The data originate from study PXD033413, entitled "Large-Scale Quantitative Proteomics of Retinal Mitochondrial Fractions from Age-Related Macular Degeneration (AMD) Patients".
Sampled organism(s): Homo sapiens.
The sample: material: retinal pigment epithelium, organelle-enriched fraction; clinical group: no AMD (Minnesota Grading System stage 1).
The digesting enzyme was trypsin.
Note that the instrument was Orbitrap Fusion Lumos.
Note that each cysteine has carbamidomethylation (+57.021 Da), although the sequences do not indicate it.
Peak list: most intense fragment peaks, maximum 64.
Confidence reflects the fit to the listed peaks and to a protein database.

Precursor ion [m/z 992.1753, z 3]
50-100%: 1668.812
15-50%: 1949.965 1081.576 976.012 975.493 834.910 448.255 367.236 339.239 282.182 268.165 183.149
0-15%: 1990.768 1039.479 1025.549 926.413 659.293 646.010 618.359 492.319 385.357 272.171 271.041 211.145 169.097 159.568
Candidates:
1. GPLVMTESPLPALPAAAATFLMEQHEPR (confidence 0.90)
PTMs: none | Monoisotopic mass: 2973.5092 Da | Mass error: -1.7 ppm | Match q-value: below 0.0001 | Protein: BBSome complex member BBS1 (BBS1, Q8NFJ9) | Species: Homo sapiens
Peak annotations:
y15: 1668.812
b3: 268.165
y18²⁺: 975.493
y15²⁺: 834.910
a4: 339.239
int PL-CO: 183.149
b4: 367.236
y18: 1949.965
int LPA: 282.182
y7: 926.413
int PLPAL: 492.319
int PA: 169.097
int PL: 211.145
y2: 272.171